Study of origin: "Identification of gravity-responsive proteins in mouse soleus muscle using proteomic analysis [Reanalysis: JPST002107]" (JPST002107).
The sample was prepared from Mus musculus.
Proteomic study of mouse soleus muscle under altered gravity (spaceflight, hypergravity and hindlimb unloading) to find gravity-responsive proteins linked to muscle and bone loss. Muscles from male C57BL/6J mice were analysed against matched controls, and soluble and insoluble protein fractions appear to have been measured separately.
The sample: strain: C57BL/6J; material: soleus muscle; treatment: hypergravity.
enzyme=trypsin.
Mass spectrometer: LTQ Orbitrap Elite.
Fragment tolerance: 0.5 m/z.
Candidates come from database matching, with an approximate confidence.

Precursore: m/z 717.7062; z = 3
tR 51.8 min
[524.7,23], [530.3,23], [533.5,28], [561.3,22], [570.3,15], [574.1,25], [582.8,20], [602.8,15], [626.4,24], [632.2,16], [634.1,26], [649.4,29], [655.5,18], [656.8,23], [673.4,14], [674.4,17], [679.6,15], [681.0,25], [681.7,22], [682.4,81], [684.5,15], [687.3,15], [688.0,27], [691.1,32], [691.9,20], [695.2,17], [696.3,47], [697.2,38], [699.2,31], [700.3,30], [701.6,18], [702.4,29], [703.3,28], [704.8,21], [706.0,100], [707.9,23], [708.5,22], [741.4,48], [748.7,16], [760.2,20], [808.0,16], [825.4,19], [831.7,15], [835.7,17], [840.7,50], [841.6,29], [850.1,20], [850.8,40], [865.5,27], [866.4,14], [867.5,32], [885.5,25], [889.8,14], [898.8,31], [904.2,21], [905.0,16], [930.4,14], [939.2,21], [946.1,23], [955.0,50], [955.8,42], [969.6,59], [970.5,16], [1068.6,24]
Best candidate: EILDSRGNPTVEVDLH(cam)TAK (0.50) / EILDSRGNPTVEVDLHTAK(cam) (0.15) / EILDSRGNPTVEVD(cam)LHTAK (0.05) / none of these (0.30)
Localization is not certain.
Precursor neutral mass: 2150.097 Da
Identified fragments, taking the likeliest candidate: 626.4 = y5 | 634.1 = y11^2+ | 691.1 = y12^2+ | 706.0 = b13^2+ | 741.4 = y6 | 840.7 = y7 | 841.6 = y7 isotope | 867.5 = b8-H2O | 885.5 = b8 | 898.8 = y16^2+ | 955.0 = y17^2+ | 969.6 = y8 | 970.5 = y8 isotope | 1068.6 = y9